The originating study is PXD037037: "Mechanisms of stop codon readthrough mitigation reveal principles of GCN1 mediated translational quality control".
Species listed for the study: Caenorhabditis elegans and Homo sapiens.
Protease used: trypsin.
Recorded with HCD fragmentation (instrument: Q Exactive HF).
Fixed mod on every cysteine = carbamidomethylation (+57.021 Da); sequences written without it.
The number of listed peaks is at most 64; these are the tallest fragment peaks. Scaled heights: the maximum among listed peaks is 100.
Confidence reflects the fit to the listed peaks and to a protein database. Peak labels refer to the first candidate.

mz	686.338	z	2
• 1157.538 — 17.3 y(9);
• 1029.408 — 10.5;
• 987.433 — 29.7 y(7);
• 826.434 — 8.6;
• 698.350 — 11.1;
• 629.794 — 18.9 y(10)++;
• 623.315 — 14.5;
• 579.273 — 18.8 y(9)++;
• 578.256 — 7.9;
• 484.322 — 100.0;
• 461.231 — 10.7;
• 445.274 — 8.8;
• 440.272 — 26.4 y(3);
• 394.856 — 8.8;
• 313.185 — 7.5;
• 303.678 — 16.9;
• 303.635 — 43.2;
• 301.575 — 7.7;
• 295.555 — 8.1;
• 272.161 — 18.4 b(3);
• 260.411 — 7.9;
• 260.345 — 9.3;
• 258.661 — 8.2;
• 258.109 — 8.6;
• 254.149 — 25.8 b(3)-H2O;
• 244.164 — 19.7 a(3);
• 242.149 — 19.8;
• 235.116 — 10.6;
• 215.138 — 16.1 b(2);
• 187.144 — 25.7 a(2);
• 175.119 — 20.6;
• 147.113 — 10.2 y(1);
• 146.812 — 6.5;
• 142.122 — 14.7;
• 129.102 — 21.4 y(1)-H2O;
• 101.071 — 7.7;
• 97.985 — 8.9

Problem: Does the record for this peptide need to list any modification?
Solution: Yes, the peptide is modified: deamidation on Q6.

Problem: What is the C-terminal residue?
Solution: Lysine [K].

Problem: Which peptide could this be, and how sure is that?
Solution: ITGLCQ(deam)EEHRK (confidence 98%)

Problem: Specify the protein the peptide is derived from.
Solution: Large ribosomal subunit protein mL66 (MRPS18A, Q9NVS2, Homo sapiens), residues 104 to 114.